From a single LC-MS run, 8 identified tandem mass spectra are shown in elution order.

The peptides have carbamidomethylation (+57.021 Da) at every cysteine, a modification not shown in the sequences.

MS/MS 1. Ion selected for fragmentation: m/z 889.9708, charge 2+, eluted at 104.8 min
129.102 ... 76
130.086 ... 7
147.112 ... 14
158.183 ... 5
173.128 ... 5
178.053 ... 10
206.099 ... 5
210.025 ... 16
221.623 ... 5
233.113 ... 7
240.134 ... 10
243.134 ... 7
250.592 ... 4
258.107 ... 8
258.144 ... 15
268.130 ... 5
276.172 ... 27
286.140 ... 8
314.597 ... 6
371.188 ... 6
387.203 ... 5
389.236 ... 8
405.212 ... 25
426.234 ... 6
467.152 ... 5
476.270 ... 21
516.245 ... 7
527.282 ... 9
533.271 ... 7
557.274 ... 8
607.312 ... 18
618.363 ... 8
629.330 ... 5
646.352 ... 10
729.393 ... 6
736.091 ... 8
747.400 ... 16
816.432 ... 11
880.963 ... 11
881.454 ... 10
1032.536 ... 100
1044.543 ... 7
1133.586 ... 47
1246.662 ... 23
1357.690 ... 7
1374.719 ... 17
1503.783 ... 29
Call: FKEQLTPSQIMSLEK
Probability correct: 99%
Close rivals: nothing close
Error: -0.8 ppm | Explained intensity: 85% | Species: Homo sapiens | Measured neutral mass: 1777.927 Da
Matched peaks:
129.102 ... 76 "y1-H2O"
130.086 ... 7 "y1-NH3"
147.112 ... 14 "y1"
158.183 ... 5 "unknown"
173.128 ... 5 "unknown"
178.053 ... 10 "unknown"
206.099 ... 5 "unknown"
210.025 ... 16 "unknown"
221.623 ... 5 "unknown"
233.113 ... 7 "unknown"
240.134 ... 10 "unknown"
243.134 ... 7 "int(LE)"
250.592 ... 4 "unknown"
258.107 ... 8 "int(EQ)"
258.144 ... 15 "y2-H2O"
268.130 ... 5 "int(TPS-H2O)"
276.172 ... 27 "b2"
286.140 ... 8 "int(TPS)"
314.597 ... 6 "unknown"
371.188 ... 6 "int(EQL)"
387.203 ... 5 "b3-H2O"
389.236 ... 8 "y3"
405.212 ... 25 "b3"
426.234 ... 6 "int(PSQI)"
467.152 ... 5 "unknown"
476.270 ... 21 "y4"
516.245 ... 7 "b4-NH3"
527.282 ... 9 "unknown"
533.271 ... 7 "b4"
557.274 ... 8 "int(PSQIM)"
607.312 ... 18 "y5"
618.363 ... 8 "a5"
629.330 ... 5 "b5-NH3"
646.352 ... 10 "b5"
729.393 ... 6 "b6-H2O"
736.091 ... 8 "unknown"
747.400 ... 16 "b6"
816.432 ... 11 "y14²⁺"
880.963 ... 11 "precursor-H2O²⁺"
881.454 ... 10 "precursor-NH3²⁺"
1032.536 ... 100 "y9"
1044.543 ... 7 "unknown"
1133.586 ... 47 "y10"
1246.662 ... 23 "y11"
1357.690 ... 7 "y12-NH3"
1374.719 ... 17 "y12"
1503.783 ... 29 "b13"

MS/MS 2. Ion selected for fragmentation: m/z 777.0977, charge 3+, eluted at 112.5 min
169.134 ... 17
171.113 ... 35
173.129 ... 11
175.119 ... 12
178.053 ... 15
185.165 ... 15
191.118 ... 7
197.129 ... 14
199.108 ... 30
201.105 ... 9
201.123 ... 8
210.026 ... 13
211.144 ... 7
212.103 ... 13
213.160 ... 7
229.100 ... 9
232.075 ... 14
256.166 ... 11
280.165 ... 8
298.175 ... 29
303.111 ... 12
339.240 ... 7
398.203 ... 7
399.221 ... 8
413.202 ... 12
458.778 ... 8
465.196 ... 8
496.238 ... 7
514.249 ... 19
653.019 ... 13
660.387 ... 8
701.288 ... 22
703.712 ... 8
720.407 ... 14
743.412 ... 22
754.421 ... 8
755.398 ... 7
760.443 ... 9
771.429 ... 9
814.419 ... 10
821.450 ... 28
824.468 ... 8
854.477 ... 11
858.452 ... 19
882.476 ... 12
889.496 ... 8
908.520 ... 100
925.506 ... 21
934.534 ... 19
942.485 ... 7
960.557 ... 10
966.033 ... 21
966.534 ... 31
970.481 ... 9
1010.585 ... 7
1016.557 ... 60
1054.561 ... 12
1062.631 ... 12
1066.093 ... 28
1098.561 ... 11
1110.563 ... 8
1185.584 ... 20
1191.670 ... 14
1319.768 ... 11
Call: TPVTDPATGAVKEKITAFVVER
Probability correct: 99%
Close rivals: nothing close
Error: +1.0 ppm | Explained intensity: 61% | Species: Homo sapiens | Measured neutral mass: 2328.271 Da
Matched peaks:
169.134 ... 17 "int(PV-CO)"
171.113 ... 35 "a2"
173.129 ... 11 "int(VT-CO)"
175.119 ... 12 "y1"
178.053 ... 15 "unknown"
185.165 ... 15 "unknown"
191.118 ... 7 "unknown"
197.129 ... 14 "int(PV)"
199.108 ... 30 "b2"
201.105 ... 9 "unknown"
201.123 ... 8 "int(VT)"
210.026 ... 13 "unknown"
211.144 ... 7 "unknown"
212.103 ... 13 "unknown"
213.160 ... 7 "unknown"
229.100 ... 9 "unknown"
232.075 ... 14 "unknown"
256.166 ... 11 "unknown"
280.165 ... 8 "b3-H2O"
298.175 ... 29 "b3"
303.111 ... 12 "unknown"
339.240 ... 7 "unknown"
398.203 ... 7 "int(PATGA)"
399.221 ... 8 "b4"
413.202 ... 12 "int(PVTD)"
458.778 ... 8 "unknown"
465.196 ... 8 "unknown"
496.238 ... 7 "b5-H2O"
514.249 ... 19 "b5"
653.019 ... 13 "unknown"
660.387 ... 8 "y11²⁺"
701.288 ... 22 "unknown"
703.712 ... 8 "unknown"
720.407 ... 14 "y6"
743.412 ... 22 "y21³⁺"
754.421 ... 8 "unknown"
755.398 ... 7 "unknown"
760.443 ... 9 "unknown"
771.429 ... 9 "precursor-NH3³⁺"
814.419 ... 10 "unknown"
821.450 ... 28 "y7"
824.468 ... 8 "y15²⁺"
854.477 ... 11 "unknown"
858.452 ... 19 "unknown"
882.476 ... 12 "unknown"
889.496 ... 8 "unknown"
908.520 ... 100 "y17²⁺"
925.506 ... 21 "unknown"
934.534 ... 19 "y8"
942.485 ... 7 "unknown"
960.557 ... 10 "unknown"
966.033 ... 21 "y18²⁺"
966.534 ... 31 "y18²⁺ iso1"
970.481 ... 9 "unknown"
1010.585 ... 7 "unknown"
1016.557 ... 60 "y19²⁺"
1054.561 ... 12 "unknown"
1062.631 ... 12 "y9"
1066.093 ... 28 "y20²⁺"
1098.561 ... 11 "unknown"
1110.563 ... 8 "unknown"
1185.584 ... 20 "unknown"
1191.670 ... 14 "y10"
1319.768 ... 11 "y11"

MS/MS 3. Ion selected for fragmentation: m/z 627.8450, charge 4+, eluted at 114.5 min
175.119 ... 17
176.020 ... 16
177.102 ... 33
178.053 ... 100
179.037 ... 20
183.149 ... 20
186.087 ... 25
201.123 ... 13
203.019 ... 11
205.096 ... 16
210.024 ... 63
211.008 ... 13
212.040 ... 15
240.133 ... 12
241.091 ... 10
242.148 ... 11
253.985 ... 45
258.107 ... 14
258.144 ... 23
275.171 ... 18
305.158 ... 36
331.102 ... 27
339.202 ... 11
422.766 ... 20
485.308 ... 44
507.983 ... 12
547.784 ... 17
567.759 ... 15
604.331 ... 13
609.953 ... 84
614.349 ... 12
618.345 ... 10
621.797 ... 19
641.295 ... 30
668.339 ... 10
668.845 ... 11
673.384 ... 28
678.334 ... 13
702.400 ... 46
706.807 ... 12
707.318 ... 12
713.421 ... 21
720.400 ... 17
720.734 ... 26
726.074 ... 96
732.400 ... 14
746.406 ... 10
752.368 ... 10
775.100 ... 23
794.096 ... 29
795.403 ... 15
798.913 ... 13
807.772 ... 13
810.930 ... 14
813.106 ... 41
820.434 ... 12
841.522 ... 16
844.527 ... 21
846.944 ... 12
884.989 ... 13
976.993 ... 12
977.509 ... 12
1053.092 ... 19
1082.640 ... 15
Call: AGGFASALERHSELLQKVEPLQK
Probability correct: 99%
Close rivals: nothing close
Error: +0.5 ppm | Explained intensity: 32% | Species: Homo sapiens | Measured neutral mass: 2507.351 Da
Matched peaks:
175.119 ... 17 "unknown"
176.020 ... 16 "unknown"
177.102 ... 33 "unknown"
178.053 ... 100 "unknown"
179.037 ... 20 "unknown"
183.149 ... 20 "unknown"
186.087 ... 25 "b3"
201.123 ... 13 "unknown"
203.019 ... 11 "unknown"
205.096 ... 16 "unknown"
210.024 ... 63 "unknown"
211.008 ... 13 "unknown"
212.040 ... 15 "unknown"
240.133 ... 12 "unknown"
241.091 ... 10 "unknown"
242.148 ... 11 "unknown"
253.985 ... 45 "unknown"
258.107 ... 14 "unknown"
258.144 ... 23 "y2-NH3"
275.171 ... 18 "y2"
305.158 ... 36 "unknown"
331.102 ... 27 "unknown"
339.202 ... 11 "int(PLQ)"
422.766 ... 20 "unknown"
485.308 ... 44 "y4"
507.983 ... 12 "unknown"
547.784 ... 17 "unknown"
567.759 ... 15 "unknown"
604.331 ... 13 "unknown"
609.953 ... 84 "unknown"
614.349 ... 12 "y5"
618.345 ... 10 "unknown"
621.797 ... 19 "unknown"
641.295 ... 30 "unknown"
668.339 ... 10 "unknown"
668.845 ... 11 "unknown"
673.384 ... 28 "y17³⁺"
678.334 ... 13 "unknown"
702.400 ... 46 "y18³⁺"
706.807 ... 12 "unknown"
707.318 ... 12 "unknown"
713.421 ... 21 "y6"
720.400 ... 17 "unknown"
720.734 ... 26 "unknown"
726.074 ... 96 "y19³⁺"
732.400 ... 14 "unknown"
746.406 ... 10 "unknown"
752.368 ... 10 "unknown"
775.100 ... 23 "y20³⁺"
794.096 ... 29 "y21³⁺"
795.403 ... 15 "unknown"
798.913 ... 13 "unknown"
807.772 ... 13 "unknown"
810.930 ... 14 "unknown"
813.106 ... 41 "y22³⁺"
820.434 ... 12 "unknown"
841.522 ... 16 "y7"
844.527 ... 21 "unknown"
846.944 ... 12 "unknown"
884.989 ... 13 "unknown"
976.993 ... 12 "unknown"
977.509 ... 12 "unknown"
1053.092 ... 19 "y18²⁺"
1082.640 ... 15 "y9"

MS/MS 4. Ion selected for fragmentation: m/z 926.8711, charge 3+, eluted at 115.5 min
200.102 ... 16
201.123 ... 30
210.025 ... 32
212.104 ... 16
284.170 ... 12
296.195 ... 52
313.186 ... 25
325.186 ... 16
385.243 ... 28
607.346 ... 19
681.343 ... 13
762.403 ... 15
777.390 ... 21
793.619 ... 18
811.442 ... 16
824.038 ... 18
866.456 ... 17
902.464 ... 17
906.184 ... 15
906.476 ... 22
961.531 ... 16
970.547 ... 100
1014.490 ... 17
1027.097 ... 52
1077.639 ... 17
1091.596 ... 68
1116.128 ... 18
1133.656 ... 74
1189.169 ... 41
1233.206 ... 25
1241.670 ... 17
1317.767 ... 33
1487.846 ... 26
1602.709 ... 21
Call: VTIAQGGVLPNIQAVLLPKKTESHHK
Probability correct: 90%
Close rivals: nothing close
Error: -0.0 ppm | Explained intensity: 67% | Measured neutral mass: 2777.591 Da
Matched peaks:
200.102 ... 16 "int(AQ)"
201.123 ... 30 "b2"
210.025 ... 32 "unknown"
212.104 ... 16 "int(PN)"
284.170 ... 12 "y2"
296.195 ... 52 "b3-H2O"
313.186 ... 25 "int(IAQ)"
325.186 ... 16 "int(LPN)"
385.243 ... 28 "b4"
607.346 ... 19 "unknown"
681.343 ... 13 "unknown"
762.403 ... 15 "unknown"
777.390 ... 21 "unknown"
793.619 ... 18 "unknown"
811.442 ... 16 "unknown"
824.038 ... 18 "unknown"
866.456 ... 17 "y7"
902.464 ... 17 "unknown"
906.184 ... 15 "unknown"
906.476 ... 22 "unknown"
961.531 ... 16 "unknown"
970.547 ... 100 "y17²⁺"
1014.490 ... 17 "unknown"
1027.097 ... 52 "y18²⁺"
1077.639 ... 17 "unknown"
1091.596 ... 68 "y9"
1116.128 ... 18 "unknown"
1133.656 ... 74 "y21²⁺"
1189.169 ... 41 "y22-NH3²⁺"
1233.206 ... 25 "y23²⁺"
1241.670 ... 17 "unknown"
1317.767 ... 33 "y11"
1487.846 ... 26 "y13"
1602.709 ... 21 "unknown"

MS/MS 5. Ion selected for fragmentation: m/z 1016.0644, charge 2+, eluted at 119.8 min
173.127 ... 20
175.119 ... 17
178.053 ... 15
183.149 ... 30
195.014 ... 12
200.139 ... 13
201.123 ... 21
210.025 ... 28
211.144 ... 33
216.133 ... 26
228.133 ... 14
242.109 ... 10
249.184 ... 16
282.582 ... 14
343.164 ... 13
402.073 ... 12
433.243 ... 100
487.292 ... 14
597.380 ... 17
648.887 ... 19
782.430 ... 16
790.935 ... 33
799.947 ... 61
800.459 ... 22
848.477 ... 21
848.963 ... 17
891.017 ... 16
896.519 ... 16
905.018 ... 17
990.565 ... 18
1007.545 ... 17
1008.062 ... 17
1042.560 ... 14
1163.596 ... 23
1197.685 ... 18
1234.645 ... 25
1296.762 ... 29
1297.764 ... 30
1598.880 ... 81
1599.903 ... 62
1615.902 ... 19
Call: SISKALVERGGVVTSNPLGF
Probability correct: 90%
Close rivals: nothing close
Error: -0.9 ppm | Explained intensity: 61% | Species: Homo sapiens | Measured neutral mass: 2030.114 Da
Matched peaks:
173.127 ... 20 "a2"
175.119 ... 17 "unknown"
178.053 ... 15 "unknown"
183.149 ... 30 "int(PL-CO)"
195.014 ... 12 "unknown"
200.139 ... 13 "int(KA)"
201.123 ... 21 "b2"
210.025 ... 28 "unknown"
211.144 ... 33 "int(PL)"
216.133 ... 26 "int(SK)"
228.133 ... 14 "unknown"
242.109 ... 10 "unknown"
249.184 ... 16 "unknown"
282.582 ... 14 "unknown"
343.164 ... 13 "unknown"
402.073 ... 12 "unknown"
433.243 ... 100 "y4"
487.292 ... 14 "b5"
597.380 ... 17 "unknown"
648.887 ... 19 "b13²⁺"
782.430 ... 16 "unknown"
790.935 ... 33 "b16-H2O²⁺"
799.947 ... 61 "b16²⁺"
800.459 ... 22 "unknown"
848.477 ... 21 "b17²⁺"
848.963 ... 17 "unknown"
891.017 ... 16 "unknown"
896.519 ... 16 "b18-NH3²⁺"
905.018 ... 17 "b18²⁺"
990.565 ... 18 "unknown"
1007.545 ... 17 "precursor-NH3²⁺"
1008.062 ... 17 "unknown"
1042.560 ... 14 "unknown"
1163.596 ... 23 "unknown"
1197.685 ... 18 "b12"
1234.645 ... 25 "unknown"
1296.762 ... 29 "b13"
1297.764 ... 30 "b13 iso1"
1598.880 ... 81 "b16"
1599.903 ... 62 "unknown"
1615.902 ... 19 "y16"

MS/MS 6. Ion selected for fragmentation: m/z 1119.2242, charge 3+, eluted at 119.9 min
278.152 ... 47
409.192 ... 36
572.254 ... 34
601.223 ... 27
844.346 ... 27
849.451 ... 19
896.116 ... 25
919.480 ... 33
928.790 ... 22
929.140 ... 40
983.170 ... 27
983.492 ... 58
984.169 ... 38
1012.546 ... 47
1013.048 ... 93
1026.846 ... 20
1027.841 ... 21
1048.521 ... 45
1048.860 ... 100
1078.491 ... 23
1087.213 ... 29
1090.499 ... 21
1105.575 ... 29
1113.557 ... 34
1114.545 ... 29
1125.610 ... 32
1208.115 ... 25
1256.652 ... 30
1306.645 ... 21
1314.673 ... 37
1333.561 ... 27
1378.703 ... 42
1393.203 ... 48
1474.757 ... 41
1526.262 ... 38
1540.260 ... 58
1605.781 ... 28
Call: PDSWDKDVYPEPPRRTPVQPNPIVYMMK
Probability correct: 90%
Close rivals: nothing close
Error: -0.6 ppm | Explained intensity: 36% | Species: Homo sapiens | Measured neutral mass: 3354.651 Da
Matched peaks:
278.152 ... 47 "y2"
409.192 ... 36 "y3"
572.254 ... 34 "y4"
601.223 ... 27 "b5"
844.346 ... 27 "b7"
849.451 ... 19 "unknown"
896.116 ... 25 "unknown"
919.480 ... 33 "unknown"
928.790 ... 22 "unknown"
929.140 ... 40 "unknown"
983.170 ... 27 "unknown"
983.492 ... 58 "unknown"
984.169 ... 38 "unknown"
1012.546 ... 47 "y17²⁺"
1013.048 ... 93 "y17²⁺ iso1"
1026.846 ... 20 "unknown"
1027.841 ... 21 "unknown"
1048.521 ... 45 "y26³⁺"
1048.860 ... 100 "y26³⁺ iso1"
1078.491 ... 23 "unknown"
1087.213 ... 29 "unknown"
1090.499 ... 21 "unknown"
1105.575 ... 29 "unknown"
1113.557 ... 34 "unknown"
1114.545 ... 29 "unknown"
1125.610 ... 32 "unknown"
1208.115 ... 25 "unknown"
1256.652 ... 30 "y21²⁺"
1306.645 ... 21 "unknown"
1314.673 ... 37 "unknown"
1333.561 ... 27 "unknown"
1378.703 ... 42 "unknown"
1393.203 ... 48 "unknown"
1474.757 ... 41 "unknown"
1526.262 ... 38 "unknown"
1540.260 ... 58 "unknown"
1605.781 ... 28 "unknown"

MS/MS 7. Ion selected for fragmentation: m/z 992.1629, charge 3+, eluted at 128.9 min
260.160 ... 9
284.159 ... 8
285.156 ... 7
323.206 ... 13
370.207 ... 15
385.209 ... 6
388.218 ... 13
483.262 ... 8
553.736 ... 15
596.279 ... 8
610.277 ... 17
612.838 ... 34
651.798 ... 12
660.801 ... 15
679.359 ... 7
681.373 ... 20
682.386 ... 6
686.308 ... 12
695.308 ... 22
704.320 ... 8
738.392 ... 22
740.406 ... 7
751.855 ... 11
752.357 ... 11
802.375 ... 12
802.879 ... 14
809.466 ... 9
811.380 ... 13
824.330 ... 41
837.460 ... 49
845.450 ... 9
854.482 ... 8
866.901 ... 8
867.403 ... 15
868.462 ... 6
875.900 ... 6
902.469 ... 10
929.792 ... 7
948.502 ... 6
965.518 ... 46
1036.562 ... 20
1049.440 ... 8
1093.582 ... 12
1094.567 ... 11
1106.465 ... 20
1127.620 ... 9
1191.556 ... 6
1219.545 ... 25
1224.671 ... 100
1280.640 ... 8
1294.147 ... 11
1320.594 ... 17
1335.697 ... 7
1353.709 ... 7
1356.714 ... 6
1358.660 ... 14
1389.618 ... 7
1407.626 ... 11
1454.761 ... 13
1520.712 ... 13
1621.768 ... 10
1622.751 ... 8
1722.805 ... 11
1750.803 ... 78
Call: SGRFSCEPAGGLTSLTEPPKGPGFGVQAGL
Probability correct: 90%
Close rivals: nothing close
Error: +0.5 ppm | Explained intensity: 67% | Species: Homo sapiens | Measured neutral mass: 2973.467 Da
Matched peaks:
260.160 ... 9 "y3"
284.159 ... 8 "unknown"
285.156 ... 7 "int(GVQ)"
323.206 ... 13 "int(PPK)"
370.207 ... 15 "y4-H2O"
385.209 ... 6 "unknown"
388.218 ... 13 "y4"
483.262 ... 8 "unknown"
553.736 ... 15 "b11²⁺"
596.279 ... 8 "unknown"
610.277 ... 17 "b12²⁺"
612.838 ... 34 "y13²⁺"
651.798 ... 12 "b13-H2O²⁺"
660.801 ... 15 "b13²⁺"
679.359 ... 7 "unknown"
681.373 ... 20 "unknown"
682.386 ... 6 "unknown"
686.308 ... 12 "unknown"
695.308 ... 22 "b14-H2O²⁺"
704.320 ... 8 "b14²⁺"
738.392 ... 22 "unknown"
740.406 ... 7 "unknown"
751.855 ... 11 "b15-H2O²⁺"
752.357 ... 11 "b15-H2O²⁺ iso1"
802.375 ... 12 "b16-H2O²⁺"
802.879 ... 14 "b16-H2O²⁺ iso1"
809.466 ... 9 "unknown"
811.380 ... 13 "b16²⁺"
824.330 ... 41 "b7"
837.460 ... 49 "unknown"
845.450 ... 9 "y9"
854.482 ... 8 "unknown"
866.901 ... 8 "b17-H2O²⁺"
867.403 ... 15 "b17-H2O²⁺ iso1"
868.462 ... 6 "unknown"
875.900 ... 6 "b17²⁺"
902.469 ... 10 "y10"
929.792 ... 7 "unknown"
948.502 ... 6 "unknown"
965.518 ... 46 "unknown"
1036.562 ... 20 "unknown"
1049.440 ... 8 "b10"
1093.582 ... 12 "unknown"
1094.567 ... 11 "unknown"
1106.465 ... 20 "b11"
1127.620 ... 9 "y12"
1191.556 ... 6 "a12"
1219.545 ... 25 "b12"
1224.671 ... 100 "y13"
1280.640 ... 8 "unknown"
1294.147 ... 11 "unknown"
1320.594 ... 17 "b13"
1335.697 ... 7 "y14-H2O"
1353.709 ... 7 "y14"
1356.714 ... 6 "unknown"
1358.660 ... 14 "unknown"
1389.618 ... 7 "b14-H2O"
1407.626 ... 11 "b14"
1454.761 ... 13 "y15"
1520.712 ... 13 "b15"
1621.768 ... 10 "b16"
1622.751 ... 8 "unknown"
1722.805 ... 11 "a17"
1750.803 ... 78 "b17"

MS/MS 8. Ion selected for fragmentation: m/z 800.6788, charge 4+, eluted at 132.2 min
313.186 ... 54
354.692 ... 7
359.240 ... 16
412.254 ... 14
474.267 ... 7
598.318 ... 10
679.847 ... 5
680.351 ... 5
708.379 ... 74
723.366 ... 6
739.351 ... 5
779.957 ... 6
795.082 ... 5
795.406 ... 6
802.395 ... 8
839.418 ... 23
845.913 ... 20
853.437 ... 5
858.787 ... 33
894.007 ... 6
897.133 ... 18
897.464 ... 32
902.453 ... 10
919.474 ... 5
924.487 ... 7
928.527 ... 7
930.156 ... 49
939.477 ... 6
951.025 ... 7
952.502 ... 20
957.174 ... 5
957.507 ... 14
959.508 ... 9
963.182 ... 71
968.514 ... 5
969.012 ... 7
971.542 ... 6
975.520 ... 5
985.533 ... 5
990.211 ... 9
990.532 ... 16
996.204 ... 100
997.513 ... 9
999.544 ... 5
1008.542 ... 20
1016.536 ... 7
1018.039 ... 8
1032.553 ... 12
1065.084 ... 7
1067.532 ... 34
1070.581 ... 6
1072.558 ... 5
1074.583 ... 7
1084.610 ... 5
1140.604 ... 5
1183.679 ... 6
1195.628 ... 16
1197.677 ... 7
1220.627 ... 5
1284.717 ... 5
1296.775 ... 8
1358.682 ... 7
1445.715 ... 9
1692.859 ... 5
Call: NVVVVDGVRTPFLLSGTSYKDLMPHDLAR
Probability correct: 99%
Close rivals: nothing close
Error: +0.0 ppm | Explained intensity: 71% | Species: Homo sapiens | Measured neutral mass: 3198.686 Da
Matched peaks:
313.186 ... 54 "b3"
354.692 ... 7 "y6²⁺"
359.240 ... 16 "y3"
412.254 ... 14 "b4"
474.267 ... 7 "y4"
598.318 ... 10 "y10²⁺"
679.847 ... 5 "y11²⁺"
680.351 ... 5 "y11²⁺ iso1"
708.379 ... 74 "y6"
723.366 ... 6 "y12²⁺"
739.351 ... 5 "unknown"
779.957 ... 6 "unknown"
795.082 ... 5 "unknown"
795.406 ... 6 "unknown"
802.395 ... 8 "y14²⁺"
839.418 ... 23 "y7"
845.913 ... 20 "y15²⁺"
853.437 ... 5 "unknown"
858.787 ... 33 "y23³⁺"
894.007 ... 6 "unknown"
897.133 ... 18 "y24³⁺"
897.464 ... 32 "y24³⁺ iso1"
902.453 ... 10 "y16²⁺"
919.474 ... 5 "unknown"
924.487 ... 7 "unknown"
928.527 ... 7 "unknown"
930.156 ... 49 "y25³⁺"
939.477 ... 6 "unknown"
951.025 ... 7 "unknown"
952.502 ... 20 "y8"
957.174 ... 5 "unknown"
957.507 ... 14 "unknown"
959.508 ... 9 "unknown"
963.182 ... 71 "y26³⁺"
968.514 ... 5 "unknown"
969.012 ... 7 "unknown"
971.542 ... 6 "unknown"
975.520 ... 5 "unknown"
985.533 ... 5 "b27³⁺"
990.211 ... 9 "unknown"
990.532 ... 16 "unknown"
996.204 ... 100 "y27³⁺"
997.513 ... 9 "unknown"
999.544 ... 5 "unknown"
1008.542 ... 20 "unknown"
1016.536 ... 7 "unknown"
1018.039 ... 8 "unknown"
1032.553 ... 12 "unknown"
1065.084 ... 7 "unknown"
1067.532 ... 34 "y9"
1070.581 ... 6 "unknown"
1072.558 ... 5 "y19-NH3²⁺"
1074.583 ... 7 "unknown"
1084.610 ... 5 "unknown"
1140.604 ... 5 "unknown"
1183.679 ... 6 "unknown"
1195.628 ... 16 "y10"
1197.677 ... 7 "unknown"
1220.627 ... 5 "unknown"
1284.717 ... 5 "unknown"
1296.775 ... 8 "unknown"
1358.682 ... 7 "y11"
1445.715 ... 9 "y12"
1692.859 ... 5 "unknown"

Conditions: Organisms in this study: Homo sapiens and Mus musculus. The peptides result from digestion with trypsin. These spectra were measured on Q Exactive.